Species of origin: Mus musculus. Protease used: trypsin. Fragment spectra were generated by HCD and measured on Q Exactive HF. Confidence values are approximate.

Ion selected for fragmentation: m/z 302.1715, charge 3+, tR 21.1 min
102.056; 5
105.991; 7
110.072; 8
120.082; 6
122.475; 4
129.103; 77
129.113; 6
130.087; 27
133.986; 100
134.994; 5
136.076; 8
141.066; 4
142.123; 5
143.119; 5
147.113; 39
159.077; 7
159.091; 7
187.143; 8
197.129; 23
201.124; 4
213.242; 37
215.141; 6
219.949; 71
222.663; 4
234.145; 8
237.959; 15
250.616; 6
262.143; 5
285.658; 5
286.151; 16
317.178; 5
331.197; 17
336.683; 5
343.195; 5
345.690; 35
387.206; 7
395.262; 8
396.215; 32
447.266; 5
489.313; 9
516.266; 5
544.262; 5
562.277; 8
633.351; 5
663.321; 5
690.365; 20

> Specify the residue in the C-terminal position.
Lysine [K].

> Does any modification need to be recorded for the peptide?
No modifications to list.

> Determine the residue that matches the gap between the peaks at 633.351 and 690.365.
The gap comes to 57.014. The residue that fits is glycine (G), residue mass 57.021.

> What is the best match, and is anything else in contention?
LTGWRGSK, probability 99%

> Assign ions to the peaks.
mz,ion
129.103,y1-H2O
129.113,Imm-R
130.087,y1-NH3
147.113,y1
159.091,Imm-W
187.143,a2
197.129,b2-H2O
215.141,b2
234.145,y2
317.178,y5++
336.683,y6-H2O++
345.690,y6++
387.206,y7-H2O++
396.215,y7++
447.266,y4
633.351,y5
690.365,y6

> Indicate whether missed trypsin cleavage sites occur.
The enzyme failed to cut after R5, giving a count of 1.